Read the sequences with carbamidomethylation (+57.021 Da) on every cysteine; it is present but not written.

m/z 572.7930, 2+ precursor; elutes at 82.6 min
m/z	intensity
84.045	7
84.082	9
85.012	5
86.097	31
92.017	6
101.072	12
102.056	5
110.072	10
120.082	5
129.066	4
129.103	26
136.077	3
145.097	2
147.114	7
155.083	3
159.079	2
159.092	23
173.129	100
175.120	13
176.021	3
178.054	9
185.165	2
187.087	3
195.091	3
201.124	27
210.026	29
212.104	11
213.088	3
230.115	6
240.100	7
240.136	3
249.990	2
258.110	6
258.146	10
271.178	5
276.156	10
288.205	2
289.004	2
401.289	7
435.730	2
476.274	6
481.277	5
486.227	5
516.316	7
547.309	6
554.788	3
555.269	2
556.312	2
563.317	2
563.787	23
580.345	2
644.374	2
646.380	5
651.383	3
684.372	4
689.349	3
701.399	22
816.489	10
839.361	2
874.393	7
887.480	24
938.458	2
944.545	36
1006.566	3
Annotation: immonium E-H2O (84.045); immonium L/I (86.097); a1 (101.072); immonium E (102.056); immonium W (159.092); y1 (175.120); a2 (230.115); b2-H2O (240.100); b2 (258.110); y2-NH3 (271.178); y2 (288.205); y3 (401.289); y7-NH3++ (435.730); y4 (516.316); prec-H2O++ (563.787); y5 (644.374); y6-NH3 (684.372); y6 (701.399); y7 (887.480)
Sequence: QEWGQDLIR, 99%
Modifications: none
Chemical formula: C50H77N15O16
Theoretical neutral mass: 1143.5673 Da
Backbone bonds with an ion: 7 of 8
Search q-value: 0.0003
Order not shown by the fragments: Q1-E2
Further peaks fit a co-eluting peptide: TVGAGIVASIKE (2+), giving b2 (201.124); b3 (258.146); y2 (276.156); y4 (476.274); y5 (547.309); y6 (646.380); y8 (816.489); y10 (944.545)

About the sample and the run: Digested with trypsin. Source instrument: Q Exactive.